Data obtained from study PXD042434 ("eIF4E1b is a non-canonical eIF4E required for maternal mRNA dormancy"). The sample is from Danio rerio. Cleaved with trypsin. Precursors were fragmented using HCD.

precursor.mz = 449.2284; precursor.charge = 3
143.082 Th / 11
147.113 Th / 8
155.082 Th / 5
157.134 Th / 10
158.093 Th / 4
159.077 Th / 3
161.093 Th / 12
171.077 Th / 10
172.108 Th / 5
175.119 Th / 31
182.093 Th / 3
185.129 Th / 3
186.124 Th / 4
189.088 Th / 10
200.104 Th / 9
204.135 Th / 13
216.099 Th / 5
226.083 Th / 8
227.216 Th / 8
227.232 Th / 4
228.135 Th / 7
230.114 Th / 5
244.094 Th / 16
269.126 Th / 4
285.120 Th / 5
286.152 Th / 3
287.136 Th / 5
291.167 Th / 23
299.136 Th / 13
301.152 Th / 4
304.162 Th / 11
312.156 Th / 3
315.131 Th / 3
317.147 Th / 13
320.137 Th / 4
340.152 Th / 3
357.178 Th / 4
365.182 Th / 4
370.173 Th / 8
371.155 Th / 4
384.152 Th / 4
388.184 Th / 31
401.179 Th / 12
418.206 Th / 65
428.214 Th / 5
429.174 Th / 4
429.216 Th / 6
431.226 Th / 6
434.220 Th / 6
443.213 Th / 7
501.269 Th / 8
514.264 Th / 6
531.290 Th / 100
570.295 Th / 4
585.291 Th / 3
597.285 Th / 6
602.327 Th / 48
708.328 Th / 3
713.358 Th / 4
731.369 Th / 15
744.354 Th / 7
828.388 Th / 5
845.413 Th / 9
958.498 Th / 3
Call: STQALNEALNER, 0.99
PTMs: none; Molecular formula: C54H92N18O22; Share of listed intensity explained: 78%; Cleavages seen: 10 of 11; Organism: Danio rerio; Precursor neutral mass: 1344.663 Da
Assignments: int(AL-CO) = 157.134; y(1)-NH3 = 158.093; a(2) = 161.093; b(2)-H2O = 171.077; int(QA-CO) = 172.108; y(1) = 175.119; int(AL) = 185.129; b(2) = 189.088; int(QA) = 200.104; int(NE-CO) = 216.099; int(NE-H2O) = 226.083; int(LN) = 228.135; int(TQ) = 230.114; int(NE) = 244.094; y(2)-H2O = 286.152; y(2)-NH3 = 287.136; b(3)-H2O = 299.136; int(TQA) = 301.152; y(2) = 304.162; int(NEA) = 315.131; b(3) = 317.147; int(LNE) = 357.178; b(4)-H2O = 370.173; b(4)-NH3 = 371.155; b(4) = 388.184; y(3)-NH3 = 401.179; y(3) = 418.206; int(ALNE) = 428.214; b(5) = 501.269; y(4)-NH3 = 514.264; y(4) = 531.290; y(10)-H2O^2 = 570.295; y(5) = 602.327; y(6)-H2O = 713.358; y(6) = 731.369; b(7) = 744.354; y(7)-NH3 = 828.388; y(7) = 845.413; y(8) = 958.498